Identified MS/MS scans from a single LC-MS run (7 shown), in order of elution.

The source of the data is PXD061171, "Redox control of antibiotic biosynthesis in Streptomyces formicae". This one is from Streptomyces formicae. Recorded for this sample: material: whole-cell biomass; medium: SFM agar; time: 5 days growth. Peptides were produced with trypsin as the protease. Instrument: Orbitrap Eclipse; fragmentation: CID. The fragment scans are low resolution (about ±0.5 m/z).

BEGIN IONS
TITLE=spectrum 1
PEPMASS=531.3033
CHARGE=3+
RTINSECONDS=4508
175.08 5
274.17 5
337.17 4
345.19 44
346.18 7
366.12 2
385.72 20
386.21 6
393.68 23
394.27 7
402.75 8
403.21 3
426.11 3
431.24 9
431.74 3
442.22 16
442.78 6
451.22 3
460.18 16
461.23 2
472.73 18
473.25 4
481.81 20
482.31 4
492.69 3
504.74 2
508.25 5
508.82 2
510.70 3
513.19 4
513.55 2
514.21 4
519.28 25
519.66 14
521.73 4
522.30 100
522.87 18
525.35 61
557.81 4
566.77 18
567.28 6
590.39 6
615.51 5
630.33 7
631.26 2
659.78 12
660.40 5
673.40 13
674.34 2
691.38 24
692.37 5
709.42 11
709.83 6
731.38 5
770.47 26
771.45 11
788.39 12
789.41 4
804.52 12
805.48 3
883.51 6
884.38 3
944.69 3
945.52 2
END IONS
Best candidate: (tmtpro)-VDATLGTVADAVR (0.99)
Calculated monoisotopic mass: 1590.8902 Da
Mass error: -1.3 ppm
From protein: Siroheme synthase (KY5_1339c, A0A291Q4C4)
Location: 376-388
Neutral mass: 1590.888 Da
What each peak is: 175.08 [y1], 274.17 [y2], 345.19 [y3], 385.72 [y8-H2O 2+], 431.24 [b6 2+], 442.22 [y4-H2O or y9-H2O 2+], 451.22 [y9 2+], 460.18 [y4], 461.23 [y4 isotope], 472.73 [b7-H2O 2+], 481.81 [b7 2+], 519.28 [b2], 522.30 [b8-H2O 2+], 525.35 [prec-H2O 3+], 566.77 [b9 2+], 590.39 [b3], 630.33 [y6], 631.26 [y6 isotope], 659.78 [b11 2+], 673.40 [b4-H2O], 674.34 [b4-H2O isotope], 691.38 [b4], 692.37 [b4 isotope], 709.42 [b12 2+], 731.38 [y7], 788.39 [y8], 789.41 [y8 isotope], 804.52 [b5], 805.48 [b5 isotope], 883.51 [y9-H2O], 884.38 [y9-H2O isotope]

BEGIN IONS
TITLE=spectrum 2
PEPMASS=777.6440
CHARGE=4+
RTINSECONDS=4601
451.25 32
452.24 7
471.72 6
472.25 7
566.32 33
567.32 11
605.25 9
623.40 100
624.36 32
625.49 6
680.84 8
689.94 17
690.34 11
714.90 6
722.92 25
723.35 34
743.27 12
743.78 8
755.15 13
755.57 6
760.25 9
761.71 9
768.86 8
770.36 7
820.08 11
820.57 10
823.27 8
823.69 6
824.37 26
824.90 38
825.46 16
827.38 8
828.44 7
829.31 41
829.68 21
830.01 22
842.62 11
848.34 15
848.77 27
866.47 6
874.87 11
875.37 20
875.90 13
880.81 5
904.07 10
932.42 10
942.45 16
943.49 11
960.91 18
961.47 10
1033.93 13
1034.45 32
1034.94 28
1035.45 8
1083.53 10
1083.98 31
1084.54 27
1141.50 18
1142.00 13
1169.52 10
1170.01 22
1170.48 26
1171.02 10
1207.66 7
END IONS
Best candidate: (tmtpro)-LSGGAAIDTEHAGYTGGGFVDGFGDK(tmtpro) (0.99)
Calculated monoisotopic mass: 3106.5493 Da
Mass error: -0.8 ppm
From protein: Putative large multi-functional protein (KY5_0679, A0A291Q2I4)
Location: 674-699
Neutral mass: 3106.547 Da
What each peak is: 451.25 [y1], 452.24 [y1 isotope], 471.72 [y6 2+], 566.32 [y2], 567.32 [y2 isotope], 623.40 [y3], 624.36 [y3 isotope], 690.34 [b5], 770.36 [y4], 824.90 [b14 2+], 827.38 [y5], 875.37 [b15 2+], 932.42 [b17 2+], 942.45 [y6], 943.49 [y6 isotope], 960.91 [b18 2+], 1034.45 [b19 2+], 1083.98 [b20 2+], 1141.50 [b21 2+], 1170.01 [b22 2+]

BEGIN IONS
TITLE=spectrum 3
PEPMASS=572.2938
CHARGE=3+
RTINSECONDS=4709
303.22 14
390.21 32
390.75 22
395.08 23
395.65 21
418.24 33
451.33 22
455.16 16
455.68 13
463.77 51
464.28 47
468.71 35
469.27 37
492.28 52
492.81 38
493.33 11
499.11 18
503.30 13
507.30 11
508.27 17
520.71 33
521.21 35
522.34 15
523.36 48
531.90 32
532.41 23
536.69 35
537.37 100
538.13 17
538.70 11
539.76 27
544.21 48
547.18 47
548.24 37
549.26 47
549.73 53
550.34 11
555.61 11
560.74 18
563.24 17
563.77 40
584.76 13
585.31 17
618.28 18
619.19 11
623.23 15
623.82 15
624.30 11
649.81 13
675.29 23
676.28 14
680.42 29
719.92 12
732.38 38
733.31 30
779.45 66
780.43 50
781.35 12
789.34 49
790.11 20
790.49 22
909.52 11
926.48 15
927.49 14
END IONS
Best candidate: (tmtpro)-FVEVFGGGAEDQR (0.99)
Calculated monoisotopic mass: 1713.8647 Da
Mass error: -3.0 ppm
From protein: Serine phosphatase RsbU, regulator of sigma subunit (KY5_5192, A0A291QEI0)
Location: 208-220
Neutral mass: 1713.860 Da
What each peak is: 303.22 [y2], 395.08 [y8 2+], 418.24 [y3], 468.71 [y9 2+], 492.28 [b6 2+], 521.21 [b7 2+], 523.36 [a2], 547.18 [y4], 549.73 [b8 2+], 585.31 [b9 2+], 618.28 [y5], 649.81 [b10 2+], 675.29 [y6], 680.42 [b3], 732.38 [y7], 779.45 [b4], 789.34 [y8], 926.48 [b5]

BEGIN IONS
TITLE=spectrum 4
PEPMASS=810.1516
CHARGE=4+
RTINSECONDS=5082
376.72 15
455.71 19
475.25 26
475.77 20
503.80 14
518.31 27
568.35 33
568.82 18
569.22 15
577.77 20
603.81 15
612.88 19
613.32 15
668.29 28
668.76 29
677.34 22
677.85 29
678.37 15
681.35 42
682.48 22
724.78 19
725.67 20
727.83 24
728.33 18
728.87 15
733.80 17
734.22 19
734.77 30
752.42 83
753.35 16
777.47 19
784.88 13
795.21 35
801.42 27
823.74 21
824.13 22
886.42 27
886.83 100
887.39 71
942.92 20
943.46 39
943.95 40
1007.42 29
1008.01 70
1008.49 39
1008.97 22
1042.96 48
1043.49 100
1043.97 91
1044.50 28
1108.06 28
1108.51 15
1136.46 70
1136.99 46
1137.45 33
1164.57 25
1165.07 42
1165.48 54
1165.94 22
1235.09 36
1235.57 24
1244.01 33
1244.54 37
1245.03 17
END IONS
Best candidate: (tmtpro)-VNYAGTGGEAELFGLYITDAGQHQEHR (0.90)
Calculated monoisotopic mass: 3236.5811 Da
Mass error: -1.2 ppm
From protein: Iron-sulfur cluster assembly protein SufD (KY5_1845c, A0A291Q5V2)
Location: 227-253
Neutral mass: 3236.577 Da
What each peak is: 518.31 [b2], 681.35 [b3], 682.48 [b3 isotope], 727.83 [y12 2+], 752.42 [b4], 753.35 [b4 isotope], 784.88 [y13 2+], 886.83 [y15 2+], 943.46 [y16 2+], 1007.42 [y17 2+ or b8-NH3], 1043.49 [y18 2+], 1136.46 [y20 2+ or b9-NH3], 1164.57 [y21 2+], 1244.01 [y23 2+]

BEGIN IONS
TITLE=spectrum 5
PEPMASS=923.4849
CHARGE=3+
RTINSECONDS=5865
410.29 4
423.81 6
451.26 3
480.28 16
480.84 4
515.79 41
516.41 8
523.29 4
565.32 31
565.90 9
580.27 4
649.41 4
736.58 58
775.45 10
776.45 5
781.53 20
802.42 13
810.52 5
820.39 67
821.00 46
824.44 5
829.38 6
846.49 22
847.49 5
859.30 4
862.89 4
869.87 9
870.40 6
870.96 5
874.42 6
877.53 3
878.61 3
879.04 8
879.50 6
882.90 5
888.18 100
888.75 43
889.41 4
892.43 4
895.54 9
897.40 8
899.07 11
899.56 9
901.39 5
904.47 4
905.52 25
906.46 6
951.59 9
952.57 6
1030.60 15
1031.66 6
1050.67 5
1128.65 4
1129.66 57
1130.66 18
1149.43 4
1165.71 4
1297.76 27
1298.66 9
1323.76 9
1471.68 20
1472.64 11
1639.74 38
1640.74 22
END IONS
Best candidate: (tmtpro)-ELLDALAVPAPPGAC(cam)EDDLSAALR (0.90)
Calculated monoisotopic mass: 2767.4387 Da
Mass error: -2.1 ppm
From protein: Putative regulatory protein (KY5_1674c, A0A291Q521)
Location: 115-138
Neutral mass: 2767.433 Da
What each peak is: 480.28 [b6 2+], 515.79 [b7 2+], 565.32 [b8 2+], 736.58 [y14 2+], 775.45 [b4], 776.45 [b4 isotope], 810.52 [b14 2+], 820.39 [y16 2+], 846.49 [b5], 847.49 [b5 isotope], 869.87 [y17 2+], 905.52 [y18 2+], 1030.60 [b7], 1031.66 [b7 isotope], 1129.66 [b8], 1130.66 [b8 isotope], 1149.43 [y10], 1297.76 [b10], 1298.66 [b10 isotope], 1471.68 [y14], 1472.64 [y14 isotope], 1639.74 [y16], 1640.74 [y16 isotope]

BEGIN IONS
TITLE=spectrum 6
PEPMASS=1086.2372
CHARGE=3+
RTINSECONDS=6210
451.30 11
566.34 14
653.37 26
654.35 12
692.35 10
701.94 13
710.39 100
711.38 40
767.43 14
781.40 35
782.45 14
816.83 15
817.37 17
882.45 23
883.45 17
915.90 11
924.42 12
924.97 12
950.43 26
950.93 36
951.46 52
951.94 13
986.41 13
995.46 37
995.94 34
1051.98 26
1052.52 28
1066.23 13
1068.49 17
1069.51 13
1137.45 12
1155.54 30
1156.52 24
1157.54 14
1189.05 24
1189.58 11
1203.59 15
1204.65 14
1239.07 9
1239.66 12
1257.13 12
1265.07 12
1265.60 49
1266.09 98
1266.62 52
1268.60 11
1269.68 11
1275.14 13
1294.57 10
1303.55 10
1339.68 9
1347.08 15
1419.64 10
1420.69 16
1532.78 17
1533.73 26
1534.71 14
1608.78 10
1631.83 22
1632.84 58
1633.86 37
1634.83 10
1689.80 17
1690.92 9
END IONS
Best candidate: (tmtpro)-QADITQEISEIVGGTAALSDATAGSDK(tmtpro) (0.99)
Calculated monoisotopic mass: 3255.6967 Da
Mass error: -2.1 ppm
From protein: ATP synthase gamma chain (atpG, A0A291QG19)
Location: 279-305
Neutral mass: 3255.690 Da
What each peak is: 451.30 [y1], 566.34 [y2], 653.37 [y3], 654.35 [y3 isotope], 692.35 [y4-H2O], 710.39 [y4], 711.38 [y4 isotope], 781.40 [y5], 782.45 [y5 isotope], 882.45 [y6], 924.42 [b15 2+], 950.43 [b16-H2O 2+], 995.46 [b17 2+], 1068.49 [y8], 1069.51 [y8 isotope], 1155.54 [y9], 1156.52 [y9 isotope], 1203.59 [b8], 1204.65 [b8 isotope], 1239.07 [b22 2+], 1265.07 [b23-H2O 2+], 1268.60 [y10], 1339.68 [y11], 1419.64 [b10], 1532.78 [b11], 1608.78 [y15-NH3], 1631.83 [b12]

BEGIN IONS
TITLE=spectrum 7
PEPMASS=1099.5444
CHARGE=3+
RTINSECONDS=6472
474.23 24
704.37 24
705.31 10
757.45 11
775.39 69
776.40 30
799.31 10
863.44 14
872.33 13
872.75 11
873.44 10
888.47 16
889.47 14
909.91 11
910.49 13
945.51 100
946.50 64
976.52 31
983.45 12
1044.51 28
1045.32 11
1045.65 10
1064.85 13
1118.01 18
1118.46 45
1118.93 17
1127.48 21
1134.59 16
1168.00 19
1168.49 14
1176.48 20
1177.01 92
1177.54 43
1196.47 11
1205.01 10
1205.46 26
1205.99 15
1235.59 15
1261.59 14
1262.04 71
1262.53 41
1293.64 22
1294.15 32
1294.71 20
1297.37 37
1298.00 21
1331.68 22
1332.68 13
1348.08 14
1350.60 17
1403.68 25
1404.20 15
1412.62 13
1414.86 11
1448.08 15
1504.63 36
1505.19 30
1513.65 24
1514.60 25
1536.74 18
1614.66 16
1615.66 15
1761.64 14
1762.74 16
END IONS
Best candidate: (tmtpro)-TIDNDLSATDYTFGFDTAVGIATEAIDR (0.99)
Calculated monoisotopic mass: 3295.6057 Da
Mass error: +1.7 ppm
From protein: Pyrophosphate--fructose 6-phosphate 1-phosphotransferase (pfp, A0A291Q5P3)
Location: 126-153
Neutral mass: 3295.611 Da
What each peak is: 474.23 [y4], 704.37 [y6], 705.31 [y6 isotope], 757.45 [y7-H2O or b11 2+], 775.39 [y7], 776.40 [y7 isotope], 863.44 [b5], 888.47 [y8], 909.91 [b14 2+], 945.51 [y9], 946.50 [y9 isotope], 976.52 [b6], 983.45 [b15 2+], 1044.51 [y10], 1045.32 [y10 isotope], 1118.01 [y21 2+ or b18-H2O 2+], 1127.48 [b18 2+], 1134.59 [b8], 1177.01 [b19 2+], 1205.01 [b20 2+], 1235.59 [b9], 1262.04 [b21 2+], 1297.37 [b22 2+], 1331.68 [y13], 1350.60 [b10], 1504.63 [b26 2+], 1513.65 [b11], 1514.60 [b11 isotope], 1614.66 [b12], 1615.66 [b12 isotope]